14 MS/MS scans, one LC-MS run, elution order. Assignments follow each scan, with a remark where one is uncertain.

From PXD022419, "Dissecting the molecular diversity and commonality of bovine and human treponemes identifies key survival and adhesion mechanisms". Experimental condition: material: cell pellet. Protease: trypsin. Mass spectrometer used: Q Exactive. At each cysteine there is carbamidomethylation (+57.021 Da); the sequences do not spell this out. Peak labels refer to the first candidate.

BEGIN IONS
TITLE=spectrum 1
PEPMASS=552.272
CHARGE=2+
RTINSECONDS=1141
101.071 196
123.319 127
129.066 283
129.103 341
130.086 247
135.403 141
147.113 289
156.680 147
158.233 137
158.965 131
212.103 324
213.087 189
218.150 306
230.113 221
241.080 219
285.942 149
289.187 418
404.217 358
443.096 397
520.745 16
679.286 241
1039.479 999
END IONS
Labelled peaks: 147.113 -> y1 +K | 218.150 -> y2 +A | 289.187 -> y3 +A | 404.217 -> y4 +D | 129.103 -> y1-H2O | 130.086 -> y1-NH3 | 241.080 -> b2-NH3 | 101.071 -> a1 | 230.113 -> a2
First choice: QESGGQLDAAK
Confidence: 90%
Competing matches: n/a
Modifications: none
Monoisotopic mass: 1102.5255 Da
Protein: Uncharacterized protein (HMPREF9195_00429, A0AA87NTM1)
Protein positions: 616-626
Precursor neutral mass: 1102.529 Da

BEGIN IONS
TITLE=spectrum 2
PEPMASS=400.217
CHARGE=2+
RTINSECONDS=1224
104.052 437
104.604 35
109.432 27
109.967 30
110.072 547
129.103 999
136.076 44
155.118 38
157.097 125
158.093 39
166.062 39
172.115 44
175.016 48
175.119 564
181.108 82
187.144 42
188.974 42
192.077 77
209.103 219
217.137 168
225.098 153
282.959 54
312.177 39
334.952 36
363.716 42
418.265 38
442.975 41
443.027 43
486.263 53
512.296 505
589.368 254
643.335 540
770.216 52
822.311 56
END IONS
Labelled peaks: 175.119 -> y1 +R | 312.177 -> y2 +H | 512.296 -> y4 +LS | 643.335 -> y5 +M | 157.097 -> b2 +GV | 158.093 -> y1-NH3 | 129.103 -> a2 | 225.098 -> int. SH | 104.052 -> M immonium | 110.072 -> H immonium
First choice: GVMLSHR
Confidence: 85%
Competing matches: anything else (15%)
Modifications: none
Monoisotopic mass: 798.4170 Da
Precursor neutral mass: 798.419 Da

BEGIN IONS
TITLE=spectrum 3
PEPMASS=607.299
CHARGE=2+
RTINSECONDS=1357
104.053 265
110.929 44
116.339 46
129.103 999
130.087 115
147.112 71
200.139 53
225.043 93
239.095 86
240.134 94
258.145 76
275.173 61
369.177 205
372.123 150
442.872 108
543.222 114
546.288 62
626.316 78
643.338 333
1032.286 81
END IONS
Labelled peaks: 147.112 -> y1 +K | 275.173 -> y2 +Q | 546.288 -> y5 +AAE | 643.338 -> y6 +P | 372.123 -> b3 +(pyro)-QEM | 129.103 -> y1-H2O | 130.087 -> y1-NH3 | 258.145 -> y2-NH3 | 626.316 -> y6-NH3 | 240.134 -> int. PAA | 369.177 -> int. PAAE | 104.053 -> M immonium
First choice: (pyro)-QEMAKPAAEQK
Confidence: 99%
Competing matches: n/a
Modifications: cyclisation to pyroglutamate on the N-terminus
Monoisotopic mass: 1212.5809 Da
Protein: 34 kDa membrane antigen (HMPREF9195_02240, A0AA87NND5)
Protein positions: 28-38
Precursor neutral mass: 1212.583 Da

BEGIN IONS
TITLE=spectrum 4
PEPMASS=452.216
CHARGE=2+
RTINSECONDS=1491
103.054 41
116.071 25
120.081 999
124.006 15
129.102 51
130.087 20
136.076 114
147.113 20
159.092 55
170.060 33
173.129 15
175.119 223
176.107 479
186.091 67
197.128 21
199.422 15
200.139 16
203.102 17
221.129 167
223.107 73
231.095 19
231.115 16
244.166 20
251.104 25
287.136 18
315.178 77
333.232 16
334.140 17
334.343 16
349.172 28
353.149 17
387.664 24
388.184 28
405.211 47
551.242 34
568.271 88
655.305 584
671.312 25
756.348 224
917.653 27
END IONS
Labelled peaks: 175.119 -> y1 +R | 405.211 -> y3 +TE | 568.271 -> y4 +Y | 655.305 -> y5 +S | 756.348 -> y6 +T | 287.136 -> y2-NH3 | 388.184 -> y3-NH3 | 551.242 -> y4-NH3 | 231.115 -> b2-H2O | 221.129 -> a2 | 223.107 -> int. SY-CO | 251.104 -> int. SY | 120.081 -> F immonium | 136.076 -> Y immonium
First choice: FTSYTER
Confidence: 99%
Competing matches: n/a
Modifications: none
Monoisotopic mass: 902.4134 Da
Protein: Signal peptidase I (HMPREF9195_00239, A0AA87NU48)
Protein positions: 8-14
Precursor neutral mass: 902.417 Da

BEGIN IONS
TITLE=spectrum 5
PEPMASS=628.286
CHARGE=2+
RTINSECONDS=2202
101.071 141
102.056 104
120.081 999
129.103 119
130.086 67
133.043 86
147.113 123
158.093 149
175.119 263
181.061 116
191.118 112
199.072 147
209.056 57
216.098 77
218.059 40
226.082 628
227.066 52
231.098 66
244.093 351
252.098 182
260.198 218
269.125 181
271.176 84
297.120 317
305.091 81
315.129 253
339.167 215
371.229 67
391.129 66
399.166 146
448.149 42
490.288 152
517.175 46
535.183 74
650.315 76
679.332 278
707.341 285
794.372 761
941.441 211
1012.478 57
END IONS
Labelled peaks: 147.113 -> y1 +K | 260.198 -> y2 +L | 490.288 -> y4 +TE | 650.315 -> y5 +C | 707.341 -> y6 +G | 794.372 -> y7 +S | 941.441 -> y8 +F | 1012.478 -> y9 +A | 244.093 -> b2 +EN | 315.129 -> b3 +A | 129.103 -> y1-H2O | 130.086 -> y1-NH3 | 371.229 -> y3-H2O | 226.082 -> b2-H2O | 227.066 -> b2-NH3 | 297.120 -> b3-H2O | 102.056 -> a1 | 216.098 -> a2 | 218.059 -> int. GC | 231.098 -> int. TE | 305.091 -> int. SGC | 391.129 -> int. CTE | 448.149 -> int. GCTE | 120.081 -> F immonium | 133.043 -> C(cam) immonium
First choice: ENAFSGCTELK
Confidence: 99%
Competing matches: n/a
Modifications: only the fixed ones
Monoisotopic mass: 1254.5551 Da
Protein: Bacterial repeat domain-containing protein (HMPREF9195_01529, A0AA87TEI9)
Protein positions: 407-417
Precursor neutral mass: 1254.557 Da

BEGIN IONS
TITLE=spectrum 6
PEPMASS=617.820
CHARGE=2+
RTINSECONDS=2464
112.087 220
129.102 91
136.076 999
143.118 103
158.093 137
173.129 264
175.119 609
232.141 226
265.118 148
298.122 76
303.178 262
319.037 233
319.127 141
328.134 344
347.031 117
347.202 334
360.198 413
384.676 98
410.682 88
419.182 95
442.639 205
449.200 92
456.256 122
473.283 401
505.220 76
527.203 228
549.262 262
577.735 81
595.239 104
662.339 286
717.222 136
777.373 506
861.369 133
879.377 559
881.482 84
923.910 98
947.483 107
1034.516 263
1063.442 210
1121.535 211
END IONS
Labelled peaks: 175.119 -> y1 +R | 347.202 -> y3 +TA | 549.262 -> y5 +SD | 662.339 -> y6 +L | 777.373 -> y7 +D | 947.483 -> y9 +GI | 1034.516 -> y10 +S | 1121.535 -> y11 +S | 158.093 -> y1-NH3 | 173.129 -> a2 | 112.087 -> R-NH3 immonium
First choice: LSSGIDLSDTAR
Confidence: 99%
Competing matches: n/a
Modifications: none
Monoisotopic mass: 1233.6201 Da
Protein: ATP-dependent zinc metalloprotease FtsH (ftsH, A0AA87TEG4)
Protein positions: 397-408
Precursor neutral mass: 1233.625 Da

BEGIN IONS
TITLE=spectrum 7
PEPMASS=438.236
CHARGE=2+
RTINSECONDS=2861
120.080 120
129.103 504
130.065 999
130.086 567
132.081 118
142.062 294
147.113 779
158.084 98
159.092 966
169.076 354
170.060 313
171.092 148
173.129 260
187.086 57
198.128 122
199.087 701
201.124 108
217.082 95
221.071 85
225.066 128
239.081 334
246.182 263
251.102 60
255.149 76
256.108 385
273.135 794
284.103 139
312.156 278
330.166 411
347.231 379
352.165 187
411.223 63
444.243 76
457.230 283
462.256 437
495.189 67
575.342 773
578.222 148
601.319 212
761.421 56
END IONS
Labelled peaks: 147.113 -> y1 +K | 246.182 -> y2 +V | 347.231 -> y3 +T | 462.256 -> y4 +D | 575.342 -> y5 +L | 761.421 -> y6 +W | 129.103 -> y1-H2O | 130.086 -> y1-NH3 | 444.243 -> y4-H2O | 284.103 -> b2-NH3 | 273.135 -> a2 | 173.129 -> int. TV-CO | 201.124 -> int. TV | 217.082 -> int. DT | 312.156 -> int. LDT-H2O | 330.166 -> int. LDT | 159.092 -> W immonium
First choice: NWLDTVK
Confidence: 99%
Competing matches: n/a
Modifications: none
Monoisotopic mass: 874.4549 Da
Protein: Uncharacterized protein (HMPREF9195_00429, A0AA87NTM1)
Protein positions: 609-615
Precursor neutral mass: 874.457 Da

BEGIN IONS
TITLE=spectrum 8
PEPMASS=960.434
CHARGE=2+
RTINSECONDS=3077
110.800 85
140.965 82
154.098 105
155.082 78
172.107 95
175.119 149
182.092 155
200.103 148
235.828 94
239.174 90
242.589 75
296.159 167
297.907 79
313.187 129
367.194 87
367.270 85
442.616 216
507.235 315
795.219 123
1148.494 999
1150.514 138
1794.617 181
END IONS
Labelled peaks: 175.119 -> y1 +R | 507.235 -> y4 +TCA | 1148.494 -> y10 | 200.103 -> b2 +QA | 313.187 -> b3 +I | 182.092 -> b2-H2O | 296.159 -> b3-NH3 | 367.194 -> b4-NH3 | 172.107 -> a2
First choice: QAIADSWPNSIDDTCAR
Confidence: 90%
Competing matches: n/a
Modifications: only the fixed ones
Monoisotopic mass: 1918.8479 Da
Protein: NAD-dependent epimerase/dehydratase domain-containing protein (HMPREF9195_00877, A0AA87NRU9)
Protein positions: 273-289
Precursor neutral mass: 1918.853 Da

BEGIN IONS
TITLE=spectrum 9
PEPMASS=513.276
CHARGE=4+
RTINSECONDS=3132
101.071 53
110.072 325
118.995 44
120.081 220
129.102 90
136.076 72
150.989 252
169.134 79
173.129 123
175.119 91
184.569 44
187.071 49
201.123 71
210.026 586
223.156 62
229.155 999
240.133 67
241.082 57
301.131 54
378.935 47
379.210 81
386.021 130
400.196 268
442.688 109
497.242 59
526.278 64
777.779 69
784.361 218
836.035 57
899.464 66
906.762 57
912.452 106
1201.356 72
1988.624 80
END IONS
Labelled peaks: 175.119 -> y1 +R | 379.210 -> y3 +GF | 526.278 -> y4 +F | 784.361 -> y6 +EE | 912.452 -> y7 +K | 400.196 -> b3 +VYH | 101.071 -> Q immonium | 110.072 -> H immonium | 120.081 -> F immonium | 136.076 -> Y immonium
First choice: VYHIPVTTVQKEEFGFR
Confidence: 90%
Competing matches: n/a
Modifications: none
Monoisotopic mass: 2049.0684 Da
Protein: Protein HflK (HMPREF9195_02293, A0AA87TE12)
Protein positions: 61-77
Precursor neutral mass: 2049.075 Da

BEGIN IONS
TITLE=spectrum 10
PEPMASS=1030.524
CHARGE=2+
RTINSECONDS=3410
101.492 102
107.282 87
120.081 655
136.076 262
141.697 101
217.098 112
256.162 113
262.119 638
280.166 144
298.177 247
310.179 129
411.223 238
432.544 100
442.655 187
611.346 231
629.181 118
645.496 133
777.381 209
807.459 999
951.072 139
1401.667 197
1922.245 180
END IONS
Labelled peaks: 310.179 -> y2 +YK | 411.223 -> y3 +T | 611.346 -> y5 +TV | 807.459 -> y7 +PV | 262.119 -> b2 +FN | 280.166 -> int. PVT-H2O | 298.177 -> int. PVT | 120.081 -> F immonium | 136.076 -> Y immonium
First choice: FNYGTNTNEVIPVTVTYK
Confidence: 90%
Competing matches: n/a
Modifications: none
Monoisotopic mass: 2059.0262 Da
Protein: Sulfatase-modifying factor enzyme-like domain-containing protein (HMPREF9195_00570, A0AA87TFT5)
Protein positions: 86-103
Precursor neutral mass: 2059.033 Da

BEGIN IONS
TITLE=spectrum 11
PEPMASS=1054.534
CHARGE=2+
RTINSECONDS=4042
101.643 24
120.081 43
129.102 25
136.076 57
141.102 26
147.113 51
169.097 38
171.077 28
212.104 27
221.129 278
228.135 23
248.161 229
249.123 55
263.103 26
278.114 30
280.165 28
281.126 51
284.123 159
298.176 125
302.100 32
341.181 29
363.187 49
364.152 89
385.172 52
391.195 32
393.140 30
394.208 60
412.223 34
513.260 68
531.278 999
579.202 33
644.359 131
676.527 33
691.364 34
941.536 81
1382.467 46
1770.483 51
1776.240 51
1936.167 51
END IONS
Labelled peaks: 147.113 -> y1 +K | 248.161 -> y2 +T | 363.187 -> y3 +D | 531.278 -> y5 +PA | 644.359 -> y6 +I | 941.536 -> y9 +PSI | 249.123 -> b2 +TF | 364.152 -> b3 +D | 129.102 -> y1-H2O | 221.129 -> a2 | 141.102 -> int. PA-CO | 169.097 -> int. PA | 212.104 -> int. NP | 228.135 -> int. NL | 263.103 -> int. FD | 278.114 -> int. YN | 280.165 -> int. PSI-H2O | 284.123 -> int. PAD | 298.176 -> int. PSI | 302.100 -> int. DAD | 385.172 -> int. PADT | 391.195 -> int. YNL | 393.140 -> int. DYN | 120.081 -> F immonium | 136.076 -> Y immonium
First choice: TFDADYNLINPSIIPADTK
Confidence: 90%
Competing matches: n/a
Modifications: none
Monoisotopic mass: 2107.0474 Da
Protein: Protein translocase subunit SecD (secD, A0AA87NUB8)
Protein positions: 256-274
Precursor neutral mass: 2107.053 Da

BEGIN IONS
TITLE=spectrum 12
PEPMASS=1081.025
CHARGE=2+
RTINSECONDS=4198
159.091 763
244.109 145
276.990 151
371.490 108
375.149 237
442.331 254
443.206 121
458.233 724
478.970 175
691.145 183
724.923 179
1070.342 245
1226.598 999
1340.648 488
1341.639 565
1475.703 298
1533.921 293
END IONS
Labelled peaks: 458.233 -> y4 | 1226.598 -> y12 | 1340.648 -> y13 +N | 375.149 -> b3 +MGW | 244.109 -> int. GW | 159.091 -> W immonium
First choice: MGWYLGINPGGVSEEIPGER
Confidence: 60%
Competing matches: anything else (40%)
Precursor neutral mass: 2160.035 Da

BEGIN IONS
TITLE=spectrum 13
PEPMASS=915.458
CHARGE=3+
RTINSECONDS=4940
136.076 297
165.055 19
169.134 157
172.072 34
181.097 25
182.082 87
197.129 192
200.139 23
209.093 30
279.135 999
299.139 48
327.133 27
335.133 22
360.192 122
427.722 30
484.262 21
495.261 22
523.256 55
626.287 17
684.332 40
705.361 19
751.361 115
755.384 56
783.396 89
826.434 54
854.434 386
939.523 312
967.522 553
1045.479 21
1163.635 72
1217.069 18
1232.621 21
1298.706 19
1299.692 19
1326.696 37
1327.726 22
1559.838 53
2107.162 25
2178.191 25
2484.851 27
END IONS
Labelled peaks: 182.082 -> y1 +Y | 279.135 -> y2 +P | 684.332 -> b6 | 783.396 -> b7 +V | 854.434 -> b8 +A | 427.722 -> b8++ | 967.522 -> b9 +I | 484.262 -> b9++ | 1163.635 -> b11 +PV | 1326.696 -> b12 +Y | 939.523 -> a9 | 1298.706 -> a12 | 169.134 -> int. PV-CO | 172.072 -> int. GN | 197.129 -> int. PV | 299.139 -> int. YY-CO | 327.133 -> int. YY | 335.133 -> int. YGN | 360.192 -> int. PVY | 523.256 -> int. PVYY | 751.361 -> int. PVYYLD | 136.076 -> Y immonium
First choice: SDREPVVAIPVYYLDAYGNITEPY
Confidence: 90%
Competing matches: n/a
Modifications: none
Monoisotopic mass: 2743.3381 Da
Protein: Lipoprotein (HMPREF9195_00111, A0AA87NTA4)
Protein positions: 183-206
Precursor neutral mass: 2743.352 Da

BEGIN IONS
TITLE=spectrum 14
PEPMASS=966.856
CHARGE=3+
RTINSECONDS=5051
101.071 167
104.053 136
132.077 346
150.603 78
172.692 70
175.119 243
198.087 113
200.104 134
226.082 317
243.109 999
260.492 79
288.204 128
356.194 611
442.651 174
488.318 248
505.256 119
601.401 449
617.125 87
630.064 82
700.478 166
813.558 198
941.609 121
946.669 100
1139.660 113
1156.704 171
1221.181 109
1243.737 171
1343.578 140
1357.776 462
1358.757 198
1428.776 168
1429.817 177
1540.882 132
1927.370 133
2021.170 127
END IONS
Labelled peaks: 175.119 -> y1 +R | 288.204 -> y2 +L | 488.318 -> y4 +SL | 601.401 -> y5 +L | 700.478 -> y6 +V | 813.558 -> y7 +L | 941.609 -> y8 +Q | 1156.704 -> y10 +NT | 1243.737 -> y11 +S | 1357.776 -> y12 +N | 243.109 -> b2 +NQ | 356.194 -> b3 +I | 226.082 -> b2-NH3 | 200.104 -> int. AQ | 101.071 -> Q immonium | 104.053 -> M immonium
First choice: NQILNQSGTAMLAQANSNTQLVLSLLR
Confidence: 90%
Competing matches: n/a
Modifications: none
Monoisotopic mass: 2897.5393 Da
Protein: Flagellin (HMPREF9195_00384, A0AA87NTH9)
Protein positions: 260-286
Precursor neutral mass: 2897.546 Da